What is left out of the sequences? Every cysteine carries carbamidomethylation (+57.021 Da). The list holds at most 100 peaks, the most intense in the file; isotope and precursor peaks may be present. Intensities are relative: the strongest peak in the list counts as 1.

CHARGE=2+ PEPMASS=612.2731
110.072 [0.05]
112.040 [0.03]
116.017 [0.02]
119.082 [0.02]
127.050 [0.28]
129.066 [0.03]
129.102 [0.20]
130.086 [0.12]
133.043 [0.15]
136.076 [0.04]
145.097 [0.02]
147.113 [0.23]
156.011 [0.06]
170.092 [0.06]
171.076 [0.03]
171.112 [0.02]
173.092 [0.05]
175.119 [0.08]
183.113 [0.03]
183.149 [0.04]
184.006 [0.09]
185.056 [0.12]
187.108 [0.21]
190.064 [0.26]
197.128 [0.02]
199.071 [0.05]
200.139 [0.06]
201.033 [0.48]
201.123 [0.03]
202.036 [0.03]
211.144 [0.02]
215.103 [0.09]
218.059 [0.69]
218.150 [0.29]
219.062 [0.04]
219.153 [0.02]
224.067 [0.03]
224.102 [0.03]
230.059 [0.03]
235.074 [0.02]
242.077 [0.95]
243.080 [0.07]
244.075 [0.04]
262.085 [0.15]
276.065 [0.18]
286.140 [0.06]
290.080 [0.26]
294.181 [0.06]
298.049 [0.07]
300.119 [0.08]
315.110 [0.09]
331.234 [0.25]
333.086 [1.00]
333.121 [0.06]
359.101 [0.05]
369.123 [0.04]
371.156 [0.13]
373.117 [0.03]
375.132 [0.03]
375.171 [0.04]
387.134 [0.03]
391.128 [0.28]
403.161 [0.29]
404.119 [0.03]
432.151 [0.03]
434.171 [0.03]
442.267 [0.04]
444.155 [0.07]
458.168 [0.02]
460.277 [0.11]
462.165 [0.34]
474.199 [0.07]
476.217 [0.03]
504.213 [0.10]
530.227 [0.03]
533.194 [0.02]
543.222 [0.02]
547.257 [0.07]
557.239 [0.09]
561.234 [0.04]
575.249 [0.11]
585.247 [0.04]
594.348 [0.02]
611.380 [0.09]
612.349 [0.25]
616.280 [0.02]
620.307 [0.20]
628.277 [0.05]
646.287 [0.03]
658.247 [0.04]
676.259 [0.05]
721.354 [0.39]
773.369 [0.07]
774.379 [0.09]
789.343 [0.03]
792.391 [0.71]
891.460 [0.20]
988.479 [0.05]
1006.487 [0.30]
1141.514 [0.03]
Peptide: GCDVATCEIAK
Reliability: confident
Elemental formula: C48H82N14O19S2
Precursor error: -0.5 ppm
Explained intensity: 65%
Bonds covered: 9 of 10
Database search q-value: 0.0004
Neutral mass: 1222.532 Da
Residues the ladder does not order: G1-C2
Peak labels:
mz,ion
129.102,y1-H2O+
130.086,y1-NH3+
133.043,imm. C(cam)
145.097,internal AT-CO
147.113,y1+
171.112,internal VA
173.092,internal AT
187.108,internal DV-CO
190.064,a2+
200.139,y2-H2O+
201.123,y2-NH3+
215.103,internal DV
218.059,b2+
218.150,y2+
219.062,b2+ isotope
219.153,y2+ isotope
244.075,internal TC-H2O
262.085,internal TC
276.065,internal CD
286.140,internal DVA
290.080,internal CE
315.110,internal ATC-H2O
331.234,y3+
333.086,b3+
333.121,internal ATC
373.117,internal TCE-H2O
375.132,internal CDV
391.128,internal TCE
403.161,internal CEI
432.151,b4+
442.267,y4-H2O+
460.277,y4+
462.165,internal ATCE
474.199,internal CEIA
504.213,internal TCEI
575.249,y10-NH3++
620.307,y5+
721.354,y6+
774.379,y7-H2O+
792.391,y7+
891.460,y8+
988.479,y9-H2O+
1006.487,y9+

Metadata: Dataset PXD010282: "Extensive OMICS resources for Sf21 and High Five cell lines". Species in the dataset: Spodoptera frugiperda and Trichoplusia ni. Experimental condition: strain: Sf21; material: cells; extract: tryptic peptides, high pH reversed-phase prefractionated; method: MaxQuant Andromeda peak list, HCD FTMS. Protease used: trypsin. Where isotope peaks gave a fragment's charge, it was converted to its singly charged m/z.